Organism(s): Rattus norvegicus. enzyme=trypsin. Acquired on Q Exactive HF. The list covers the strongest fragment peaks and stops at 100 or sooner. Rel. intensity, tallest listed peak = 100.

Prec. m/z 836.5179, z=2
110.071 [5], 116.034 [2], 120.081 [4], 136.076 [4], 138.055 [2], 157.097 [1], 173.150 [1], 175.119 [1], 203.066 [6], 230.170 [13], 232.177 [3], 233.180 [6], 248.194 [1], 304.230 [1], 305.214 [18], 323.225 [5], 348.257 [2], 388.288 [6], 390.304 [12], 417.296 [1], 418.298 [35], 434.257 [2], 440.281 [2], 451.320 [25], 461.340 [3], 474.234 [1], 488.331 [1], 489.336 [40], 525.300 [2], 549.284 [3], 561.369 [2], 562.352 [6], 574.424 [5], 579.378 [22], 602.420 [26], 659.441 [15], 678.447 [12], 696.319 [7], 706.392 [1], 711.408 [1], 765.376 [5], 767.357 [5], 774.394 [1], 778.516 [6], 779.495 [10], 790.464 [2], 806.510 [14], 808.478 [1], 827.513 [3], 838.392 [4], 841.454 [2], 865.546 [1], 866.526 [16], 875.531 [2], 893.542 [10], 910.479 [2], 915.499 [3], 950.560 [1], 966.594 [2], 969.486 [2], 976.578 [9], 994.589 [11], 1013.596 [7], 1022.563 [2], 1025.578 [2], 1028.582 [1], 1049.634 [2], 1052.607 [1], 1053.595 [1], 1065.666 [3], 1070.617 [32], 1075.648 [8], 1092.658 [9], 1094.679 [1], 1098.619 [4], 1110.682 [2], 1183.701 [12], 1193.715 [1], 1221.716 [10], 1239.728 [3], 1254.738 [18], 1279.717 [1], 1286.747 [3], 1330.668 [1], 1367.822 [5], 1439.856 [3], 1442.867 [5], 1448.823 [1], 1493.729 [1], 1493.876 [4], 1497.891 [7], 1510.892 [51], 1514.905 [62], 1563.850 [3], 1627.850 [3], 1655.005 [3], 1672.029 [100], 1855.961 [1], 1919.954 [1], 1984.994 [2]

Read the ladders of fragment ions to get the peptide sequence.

The precursor ion (m/z 836.5179, charge 2+) has a neutral mass of 1671.021 Da.

The y ladder begins at 19.018 (water plus a proton) and is read from the C-terminus:
y1 451.320: +432.302 = K(+304.21)
y2 579.378: +128.058 = Q
y3 678.447: +99.069 = V
y4 779.495: +101.048 = T
y5 866.526: +87.031 = S
y6 1013.596: +147.070 = F
y7 1070.617: +57.021 = G
y8 1183.701: +113.084 = L/I
y9 1254.738: +71.037 = A
Between the last y ion and the whole peptide (MH+): 417.29 = L/I with the terminal +304.21

b series from the N-terminal end, starting value H+ (1.007):
b1 418.298: +417.291 = L/I with the terminal +304.21
b2 489.336: +71.038 = A
b3 602.420: +113.084 = L/I
b4 659.441: +57.021 = G
b5 806.510: +147.069 = F
b6 893.542: +87.032 = S
b7 994.589: +101.047 = T
b9 1221.716: +227.127 = a gap consistent with A + R, or L/I + N, or Q + V
MH+ minus water minus the last b ion: 432.30 = K(+304.21)

Match: (+304.21)-LAIGFSTVQK(+304.21), calculated mass 1671.022 Da. The masses do not tell L from I, so that choice is not read from the ladders.

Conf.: confident, 99%
Peak assignments: prec (1672.029) | b2 (489.336) | b1 (418.298) | y7 (1070.617) | b3 (602.420) | y1 (451.320) | y2 (579.378) | y9 (1254.738) | intact tag (305.214) | y5 (866.526) | b4 (659.441) | b5 (806.510) | a1 (390.304) | y8 (1183.701) | y3 (678.447) | b7 (994.589) | y4 (779.495) | b9 (1221.716) | b6 (893.542) | b7-H2O (976.578) | b8-H2O (1075.648) | y6 (1013.596) | a5 (778.516) | y2-NH3 (562.352) | a3 (574.424) | imm F (120.081) | prec-H2O(2+) (827.513) | a2 (461.340) | b6-H2O (875.531) | a7 (966.594) | y2-H2O (561.369) | y7-NH3 (1053.595) | y7-H2O (1052.607) | a6 (865.546) | a9 (1193.715)